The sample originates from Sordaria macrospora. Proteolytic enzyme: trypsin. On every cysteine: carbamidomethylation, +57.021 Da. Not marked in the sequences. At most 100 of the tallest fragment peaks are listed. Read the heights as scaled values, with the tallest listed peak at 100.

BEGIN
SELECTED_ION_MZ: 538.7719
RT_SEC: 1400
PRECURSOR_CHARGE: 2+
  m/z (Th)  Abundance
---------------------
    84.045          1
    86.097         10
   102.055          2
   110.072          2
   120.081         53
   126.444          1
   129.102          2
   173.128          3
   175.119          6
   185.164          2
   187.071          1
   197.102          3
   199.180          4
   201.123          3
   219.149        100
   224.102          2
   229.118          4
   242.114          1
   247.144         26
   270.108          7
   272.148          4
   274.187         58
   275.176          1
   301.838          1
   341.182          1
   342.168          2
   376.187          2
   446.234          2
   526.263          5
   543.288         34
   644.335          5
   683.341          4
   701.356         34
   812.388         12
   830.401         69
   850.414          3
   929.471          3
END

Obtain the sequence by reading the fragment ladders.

The neutral mass of the precursor (m/z 538.7719, 2+) is 1075.529 Da.

We read the y series from the C-terminus, starting from water plus a proton (19.018):
y1 175.119: +156.101 = R
y2 274.187: +99.068 = V
y4 446.234: +172.047 = a mass that would fit D + G
y5 543.288: +97.054 = P
y6 644.335: +101.047 = T
y7 701.356: +57.021 = G
y8 830.401: +129.045 = E
y9 929.471: +99.070 = V
MH+ minus the last y ion: 147.07 = F

Reading from the N-terminal end, the b series starts at a proton (1.007):
b2 247.144: +246.137 = a mass that would fit F + V
b3 376.187: +129.043 = E

These singly charged ions give only part of the sequence: FVEGTP[gap 172.047]VR.

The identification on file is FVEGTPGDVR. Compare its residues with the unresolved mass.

172.047: GD, 172.048 by calculation
The peptide's calculated mass is 1075.530 Da.

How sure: high
Explained peaks:
84.045 imm E-H2O
102.055 imm E
120.081 imm F
175.119 y1
187.071 EG internal
201.123 VE-CO internal
219.149 a2
229.118 VE internal
247.144 b2
270.108 PGD internal
272.148 y5++
274.187 y2
376.187 b3
446.234 y4
526.263 y5-NH3
543.288 y5
644.335 y6
683.341 y7-H2O
701.356 y7
812.388 y8-H2O
830.401 y8
929.471 y9